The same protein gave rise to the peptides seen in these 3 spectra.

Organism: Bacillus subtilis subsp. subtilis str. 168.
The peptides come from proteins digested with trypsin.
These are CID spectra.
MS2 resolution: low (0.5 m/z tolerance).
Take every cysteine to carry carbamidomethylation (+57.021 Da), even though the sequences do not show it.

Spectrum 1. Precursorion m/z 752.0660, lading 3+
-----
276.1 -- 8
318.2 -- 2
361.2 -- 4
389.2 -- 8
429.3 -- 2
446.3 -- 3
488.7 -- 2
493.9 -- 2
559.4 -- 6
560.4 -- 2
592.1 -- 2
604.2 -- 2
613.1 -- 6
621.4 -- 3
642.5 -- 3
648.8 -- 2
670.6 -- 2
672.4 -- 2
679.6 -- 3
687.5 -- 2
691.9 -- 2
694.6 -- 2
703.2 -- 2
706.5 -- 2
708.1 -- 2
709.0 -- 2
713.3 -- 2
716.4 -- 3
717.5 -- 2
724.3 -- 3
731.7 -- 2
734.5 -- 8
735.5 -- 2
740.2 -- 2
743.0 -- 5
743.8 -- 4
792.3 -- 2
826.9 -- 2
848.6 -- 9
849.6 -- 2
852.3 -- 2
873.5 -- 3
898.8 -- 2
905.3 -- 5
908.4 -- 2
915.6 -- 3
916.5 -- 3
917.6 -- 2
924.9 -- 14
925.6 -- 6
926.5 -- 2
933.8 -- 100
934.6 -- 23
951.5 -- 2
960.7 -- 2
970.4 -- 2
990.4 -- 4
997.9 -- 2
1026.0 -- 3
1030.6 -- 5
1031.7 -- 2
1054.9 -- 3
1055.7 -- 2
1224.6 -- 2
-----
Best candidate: GFAIPSNDVEPIVDQLLQNGK
Match probability: 99%
Close rivals: none
Assigned peaks:
933.8  y17^2
924.9  y17-NH3^2 or y17-H2O^2
848.6  b16^2
276.1  b3
389.2  b4
613.1  y11^2
559.4  y5
1030.6  b10
915.6  y8
873.5  a9
446.3  y4
672.4  y6
429.3  y4-NH3
1031.7  b10 M+1
560.4  y5 M+1

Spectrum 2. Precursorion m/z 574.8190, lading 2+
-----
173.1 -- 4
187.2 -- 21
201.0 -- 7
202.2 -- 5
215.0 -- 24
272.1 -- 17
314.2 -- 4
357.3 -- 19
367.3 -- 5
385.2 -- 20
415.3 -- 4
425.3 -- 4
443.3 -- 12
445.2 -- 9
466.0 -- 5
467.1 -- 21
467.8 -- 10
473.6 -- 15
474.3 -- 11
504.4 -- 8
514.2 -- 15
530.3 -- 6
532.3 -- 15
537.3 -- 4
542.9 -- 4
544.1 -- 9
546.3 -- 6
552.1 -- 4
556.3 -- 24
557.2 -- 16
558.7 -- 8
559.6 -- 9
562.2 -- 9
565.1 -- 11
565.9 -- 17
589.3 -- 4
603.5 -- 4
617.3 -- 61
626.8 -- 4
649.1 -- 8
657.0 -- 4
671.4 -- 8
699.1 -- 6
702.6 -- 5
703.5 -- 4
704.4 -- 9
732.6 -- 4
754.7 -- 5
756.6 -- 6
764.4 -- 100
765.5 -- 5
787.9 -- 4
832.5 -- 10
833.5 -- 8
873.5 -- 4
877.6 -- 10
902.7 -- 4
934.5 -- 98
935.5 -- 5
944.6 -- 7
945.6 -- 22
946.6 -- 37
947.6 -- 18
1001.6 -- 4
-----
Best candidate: TLGLFGDQLGK
Match probability: 99%
Close rivals: none
Assigned peaks:
764.4  y7
934.5  y9
617.3  y6
215.0  b2
945.6  b9
187.2  a2
385.2  b4
357.3  a4
565.9  precursor-H2O^2
272.1  b3
514.2  b5-H2O
532.3  b5
877.6  y8
832.5  b8
704.4  b7
445.2  y4
504.4  a5
367.3  b4-H2O
935.5  y9 M+1
765.5  y7 M+1
589.3  b6

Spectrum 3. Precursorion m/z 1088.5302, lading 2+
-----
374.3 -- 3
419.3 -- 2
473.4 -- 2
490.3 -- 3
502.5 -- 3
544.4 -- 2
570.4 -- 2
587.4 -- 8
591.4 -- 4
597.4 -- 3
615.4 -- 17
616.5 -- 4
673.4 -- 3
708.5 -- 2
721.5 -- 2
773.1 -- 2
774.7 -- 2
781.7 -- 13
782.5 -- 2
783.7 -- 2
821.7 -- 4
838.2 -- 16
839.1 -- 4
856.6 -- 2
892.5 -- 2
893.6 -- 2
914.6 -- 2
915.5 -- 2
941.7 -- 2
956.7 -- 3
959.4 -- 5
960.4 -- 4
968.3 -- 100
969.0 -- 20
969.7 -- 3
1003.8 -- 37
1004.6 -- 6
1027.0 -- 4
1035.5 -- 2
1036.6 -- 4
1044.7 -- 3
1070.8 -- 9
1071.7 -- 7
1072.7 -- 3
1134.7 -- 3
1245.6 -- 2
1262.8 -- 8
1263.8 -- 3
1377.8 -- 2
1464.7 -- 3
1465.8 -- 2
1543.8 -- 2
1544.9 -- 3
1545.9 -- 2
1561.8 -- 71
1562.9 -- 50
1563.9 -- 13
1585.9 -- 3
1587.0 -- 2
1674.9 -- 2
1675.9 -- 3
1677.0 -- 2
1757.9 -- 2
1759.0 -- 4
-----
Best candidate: GIAPYLPSDQNQATETASANK
Match probability: 99%
Close rivals: none
Assigned peaks:
968.3  y18^2
1561.8  y15
1562.9  y15 M+1
1003.8  y19^2
615.4  b6
838.2  y16^2
781.7  b8-H2O or y15^2
1262.8  y12
587.4  a6
821.7  y8
591.4  y6
616.5  b6 M+1
597.4  b6-H2O
1544.9  y15-NH3
1134.7  y11
1464.7  y14
502.5  b5
490.3  y5
1585.9  b15
1263.8  y12 M+1
1543.8  y15-H2O
419.3  y4
1377.8  y13
914.6  b9
1545.9  y15-NH3 M+1
473.4  y5-NH3
1674.9  y16
1757.9  b17
892.5  y9
1465.8  y14 M+1
1587.0  b15 M+1
915.5  b9 M+1

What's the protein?
Serine protease Do-like HtrB (htrB, Q9R9I1).

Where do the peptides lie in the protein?
GIAPYLPSDQNQATETASANK (90-110), GFAIPSNDVEPIVDQLLQNGK (326-346), TLGLFGDQLGK (370-380).

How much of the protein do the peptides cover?
12%, that is 53 of 458 residues.